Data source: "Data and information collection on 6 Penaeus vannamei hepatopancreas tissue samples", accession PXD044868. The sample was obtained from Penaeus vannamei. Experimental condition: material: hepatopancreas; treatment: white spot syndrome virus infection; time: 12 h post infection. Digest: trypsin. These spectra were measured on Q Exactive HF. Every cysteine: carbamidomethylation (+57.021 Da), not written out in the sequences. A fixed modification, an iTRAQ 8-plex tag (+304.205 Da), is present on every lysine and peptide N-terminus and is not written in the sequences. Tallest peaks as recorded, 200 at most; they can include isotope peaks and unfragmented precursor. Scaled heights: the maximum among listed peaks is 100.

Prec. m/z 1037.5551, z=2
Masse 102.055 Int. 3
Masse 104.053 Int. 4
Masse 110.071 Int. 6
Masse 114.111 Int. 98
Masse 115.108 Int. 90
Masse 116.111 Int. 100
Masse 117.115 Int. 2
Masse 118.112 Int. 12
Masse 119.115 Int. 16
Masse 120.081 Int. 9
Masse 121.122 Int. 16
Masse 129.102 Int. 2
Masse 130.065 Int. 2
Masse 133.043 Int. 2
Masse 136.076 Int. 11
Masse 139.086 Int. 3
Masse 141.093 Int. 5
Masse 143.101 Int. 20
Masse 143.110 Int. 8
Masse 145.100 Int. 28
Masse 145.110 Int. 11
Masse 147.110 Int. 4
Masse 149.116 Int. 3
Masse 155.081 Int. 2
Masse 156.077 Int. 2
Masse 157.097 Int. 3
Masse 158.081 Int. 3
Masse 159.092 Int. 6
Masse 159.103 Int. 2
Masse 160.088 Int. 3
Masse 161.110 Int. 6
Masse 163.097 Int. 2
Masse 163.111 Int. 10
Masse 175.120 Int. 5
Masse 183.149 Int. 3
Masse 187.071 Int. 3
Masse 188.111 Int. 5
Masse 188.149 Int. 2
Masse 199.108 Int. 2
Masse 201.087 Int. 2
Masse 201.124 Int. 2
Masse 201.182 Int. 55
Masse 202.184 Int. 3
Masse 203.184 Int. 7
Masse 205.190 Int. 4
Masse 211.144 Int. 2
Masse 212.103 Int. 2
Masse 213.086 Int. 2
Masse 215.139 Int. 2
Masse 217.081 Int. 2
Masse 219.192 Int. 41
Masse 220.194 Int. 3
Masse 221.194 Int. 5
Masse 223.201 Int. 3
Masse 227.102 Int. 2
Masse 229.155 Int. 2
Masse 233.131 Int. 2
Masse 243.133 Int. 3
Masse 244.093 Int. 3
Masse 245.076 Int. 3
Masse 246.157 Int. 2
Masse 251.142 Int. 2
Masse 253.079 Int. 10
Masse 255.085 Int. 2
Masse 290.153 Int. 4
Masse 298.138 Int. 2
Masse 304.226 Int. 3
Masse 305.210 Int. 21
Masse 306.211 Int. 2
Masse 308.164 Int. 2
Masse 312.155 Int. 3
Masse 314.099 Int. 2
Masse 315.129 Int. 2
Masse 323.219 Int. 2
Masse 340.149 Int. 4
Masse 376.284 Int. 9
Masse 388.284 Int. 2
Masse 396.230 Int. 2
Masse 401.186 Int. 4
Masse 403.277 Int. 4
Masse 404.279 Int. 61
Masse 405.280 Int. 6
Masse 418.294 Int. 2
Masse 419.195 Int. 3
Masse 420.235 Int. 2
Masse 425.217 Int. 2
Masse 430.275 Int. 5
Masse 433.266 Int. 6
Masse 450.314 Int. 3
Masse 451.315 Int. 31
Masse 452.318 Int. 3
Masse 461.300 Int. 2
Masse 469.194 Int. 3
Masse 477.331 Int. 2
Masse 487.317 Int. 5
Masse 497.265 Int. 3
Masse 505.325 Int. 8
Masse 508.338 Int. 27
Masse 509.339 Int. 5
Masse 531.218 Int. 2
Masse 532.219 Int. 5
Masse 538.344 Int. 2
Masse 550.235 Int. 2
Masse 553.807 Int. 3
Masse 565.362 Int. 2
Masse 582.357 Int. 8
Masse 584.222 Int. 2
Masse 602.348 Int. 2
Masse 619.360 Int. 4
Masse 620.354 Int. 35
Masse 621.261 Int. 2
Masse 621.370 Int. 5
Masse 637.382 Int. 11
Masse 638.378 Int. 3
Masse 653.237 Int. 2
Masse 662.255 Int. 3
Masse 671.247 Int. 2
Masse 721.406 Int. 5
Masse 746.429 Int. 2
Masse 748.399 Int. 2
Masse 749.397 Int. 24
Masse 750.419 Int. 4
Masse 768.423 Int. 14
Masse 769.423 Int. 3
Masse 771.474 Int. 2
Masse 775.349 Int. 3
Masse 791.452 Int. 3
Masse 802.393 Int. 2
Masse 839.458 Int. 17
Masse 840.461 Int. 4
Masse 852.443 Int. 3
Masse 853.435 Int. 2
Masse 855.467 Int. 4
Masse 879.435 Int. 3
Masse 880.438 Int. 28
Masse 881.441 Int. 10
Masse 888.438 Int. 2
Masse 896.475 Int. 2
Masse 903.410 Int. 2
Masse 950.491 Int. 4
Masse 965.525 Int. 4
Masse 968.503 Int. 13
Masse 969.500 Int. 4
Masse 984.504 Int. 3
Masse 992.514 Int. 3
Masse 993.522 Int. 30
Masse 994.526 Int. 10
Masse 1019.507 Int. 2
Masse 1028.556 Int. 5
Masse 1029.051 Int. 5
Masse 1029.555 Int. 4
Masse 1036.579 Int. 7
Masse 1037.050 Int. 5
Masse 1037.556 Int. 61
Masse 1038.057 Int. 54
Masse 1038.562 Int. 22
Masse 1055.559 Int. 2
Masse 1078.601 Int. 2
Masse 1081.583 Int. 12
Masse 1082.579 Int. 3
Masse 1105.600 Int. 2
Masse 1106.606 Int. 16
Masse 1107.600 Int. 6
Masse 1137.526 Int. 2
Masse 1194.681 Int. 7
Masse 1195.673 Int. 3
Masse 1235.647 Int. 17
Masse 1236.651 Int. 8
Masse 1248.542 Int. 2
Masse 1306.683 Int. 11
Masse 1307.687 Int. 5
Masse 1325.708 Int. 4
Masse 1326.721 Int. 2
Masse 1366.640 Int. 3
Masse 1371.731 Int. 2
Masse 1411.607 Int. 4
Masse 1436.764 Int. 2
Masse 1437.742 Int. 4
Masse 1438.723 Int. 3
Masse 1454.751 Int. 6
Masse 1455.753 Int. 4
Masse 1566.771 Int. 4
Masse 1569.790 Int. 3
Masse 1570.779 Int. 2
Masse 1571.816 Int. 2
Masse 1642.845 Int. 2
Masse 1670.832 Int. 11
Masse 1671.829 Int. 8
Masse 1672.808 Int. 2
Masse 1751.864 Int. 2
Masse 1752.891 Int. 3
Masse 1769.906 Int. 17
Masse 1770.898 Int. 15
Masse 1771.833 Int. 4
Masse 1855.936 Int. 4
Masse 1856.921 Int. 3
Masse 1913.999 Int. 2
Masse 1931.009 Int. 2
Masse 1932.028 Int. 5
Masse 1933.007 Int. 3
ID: VTDEMLLEAMEGK
Estimated probability: 99%
Calculated monoisotopic mass: 2073.0947 Da; Precursor mass error: +0.4 ppm; Explained intensity: 64%; Protein: Myosin-IA (C7M84_000161, A0A423TXC1); Position in protein: 622-634; Residues whose order the peaks leave open: none
Annotated peaks:
ion	m/z
imm E	102.06
imm M	104.05
reporter ion	114.11
reporter ion	115.11
reporter ion	116.11
reporter ion	117.12
reporter ion	118.11
reporter ion	119.12
reporter ion	121.12
int(EG)	187.07
int(EA)	201.09
int(LE-CO)	215.14
int(TD)	217.08
int(LE)	243.13
int(DE)	245.08
cleaved tag	305.21
cleaved tag iso1	306.21
a1	376.28
b1	404.28
b1 iso1	405.28
y1	451.32
y1 iso1	452.32
a2	477.33
b2-H2O	487.32
b2	505.33
y2	508.34
y2 iso1	509.34
b3-H2O	602.35
b3	620.35
y3	637.38
a4	721.41
b4	749.40
y4-H2O	750.42
y4	768.42
y4 iso1	769.42
y5	839.46
y5 iso1	840.46
a5	852.44
b5	880.44
b5 iso1	881.44
y6-H2O	950.49
a6	965.53
y6	968.50
y6 iso1	969.50
b6	993.52
b6 iso1	994.53
parent-H2O²⁺	1028.56
parent-H2O²⁺ iso1	1029.05
parent-H2O²⁺ iso2	1029.56
parent²⁺	1037.56
parent²⁺ iso1	1038.06
parent²⁺ iso2	1038.56
y7	1081.58
y7 iso1	1082.58
b7	1106.61
b7 iso1	1107.60
y8	1194.68
b8	1235.65
b8 iso1	1236.65
b9	1306.68
b9 iso1	1307.69
y9	1325.71
y9 iso1	1326.72
b10	1437.74
y10	1454.75
y10 iso1	1455.75
b11	1566.77
y11	1569.79
y12	1670.83
y12 iso1	1671.83